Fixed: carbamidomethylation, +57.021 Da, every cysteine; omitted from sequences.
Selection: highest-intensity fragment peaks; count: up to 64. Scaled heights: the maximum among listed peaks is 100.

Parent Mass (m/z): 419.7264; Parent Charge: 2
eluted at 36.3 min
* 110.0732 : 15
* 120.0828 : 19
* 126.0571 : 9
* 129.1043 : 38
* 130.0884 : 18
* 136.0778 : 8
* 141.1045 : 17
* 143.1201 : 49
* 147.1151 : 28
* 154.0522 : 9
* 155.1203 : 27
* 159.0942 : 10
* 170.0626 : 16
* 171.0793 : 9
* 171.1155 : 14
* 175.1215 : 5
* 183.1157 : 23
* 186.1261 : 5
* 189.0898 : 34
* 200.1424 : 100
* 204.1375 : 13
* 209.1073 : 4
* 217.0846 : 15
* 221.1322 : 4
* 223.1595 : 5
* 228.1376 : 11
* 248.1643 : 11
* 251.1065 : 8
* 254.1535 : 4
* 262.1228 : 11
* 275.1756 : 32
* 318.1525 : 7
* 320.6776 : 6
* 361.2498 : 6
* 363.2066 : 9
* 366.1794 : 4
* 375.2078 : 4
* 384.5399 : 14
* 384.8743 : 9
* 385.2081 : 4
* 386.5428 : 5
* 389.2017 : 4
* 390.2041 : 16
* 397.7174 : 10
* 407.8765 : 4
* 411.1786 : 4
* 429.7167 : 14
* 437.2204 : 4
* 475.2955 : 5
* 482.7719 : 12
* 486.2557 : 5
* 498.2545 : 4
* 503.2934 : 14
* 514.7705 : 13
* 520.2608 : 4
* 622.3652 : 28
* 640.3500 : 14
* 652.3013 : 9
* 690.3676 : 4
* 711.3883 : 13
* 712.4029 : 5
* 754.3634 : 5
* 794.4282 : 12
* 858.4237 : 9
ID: SEFNLTK (almost certain)
Formula: C37H59N9O13
Error: +17.9 ppm
Backbone bonds with an ion: 5 of 6
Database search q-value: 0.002
Ion assignments: F immonium 120.0828; y1-H2O 129.1043; y1-NH3 130.0884; y1 147.1151; a2 189.0898; b2 217.0846; y2 248.1643; y3 361.2498; y4 475.2955; y5 622.3652
Probably co-isolated: NIGIM(+15.99)AHIDAGK [z=3] - y2 204.1375; b2 228.1376; y3 275.1756; y4 390.2041; y5 503.2934; y6 640.3500; y7 711.3883; y8 858.4237

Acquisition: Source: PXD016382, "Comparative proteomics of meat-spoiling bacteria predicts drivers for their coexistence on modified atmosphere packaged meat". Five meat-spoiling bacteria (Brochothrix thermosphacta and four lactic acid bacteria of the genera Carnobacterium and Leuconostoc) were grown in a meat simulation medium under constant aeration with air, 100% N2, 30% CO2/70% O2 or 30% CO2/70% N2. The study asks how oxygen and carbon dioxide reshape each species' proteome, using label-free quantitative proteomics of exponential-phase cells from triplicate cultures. Conditions of this sample: material: bacterial cells; medium: meat simulation medium; time: exponential growth phase. Peptides were produced with trypsin as the protease. Acquisition: HCD on Q Exactive HF-X.